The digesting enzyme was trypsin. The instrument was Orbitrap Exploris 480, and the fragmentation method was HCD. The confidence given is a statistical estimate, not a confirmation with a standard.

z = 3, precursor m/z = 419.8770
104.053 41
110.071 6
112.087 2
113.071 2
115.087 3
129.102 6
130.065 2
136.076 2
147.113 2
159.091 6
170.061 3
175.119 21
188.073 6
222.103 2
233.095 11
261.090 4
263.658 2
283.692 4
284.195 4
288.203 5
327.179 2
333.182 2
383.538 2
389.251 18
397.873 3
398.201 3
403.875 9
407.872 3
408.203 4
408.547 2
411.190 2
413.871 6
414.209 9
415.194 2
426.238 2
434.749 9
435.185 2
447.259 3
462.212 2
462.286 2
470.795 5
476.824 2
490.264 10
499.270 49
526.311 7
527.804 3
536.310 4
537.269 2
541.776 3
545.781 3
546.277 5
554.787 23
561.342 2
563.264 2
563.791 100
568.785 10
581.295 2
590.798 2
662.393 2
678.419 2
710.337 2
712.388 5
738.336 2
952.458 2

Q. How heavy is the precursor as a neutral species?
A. The expression (m/z − 1.00728) × 3 evaluates to 1256.609 Da.

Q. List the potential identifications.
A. MEERWHTLR
Est. probability: 99%
Also possible: nothing close

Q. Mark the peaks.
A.
immonium M 104.053
immonium H 110.071
immonium R-NH3 112.087
immonium W 159.091
y1 175.119
a2 233.095
b2 261.090
y4(2+) 263.658
y2 288.203
y7(3+) 333.182
y3 389.251
parent-H2O(3+) 413.871
parent-H2O(3+) M+1 414.209
int(EER) 415.194
y6-NH3(2+) 426.238
y6(2+) 434.749
b6(2+) 435.185
y7-H2O(2+) 490.264
y7(2+) 499.270
y4 526.311
y8-H2O(2+) 554.787
y8(2+) 563.791
int(RWHT) 581.295
y5 712.388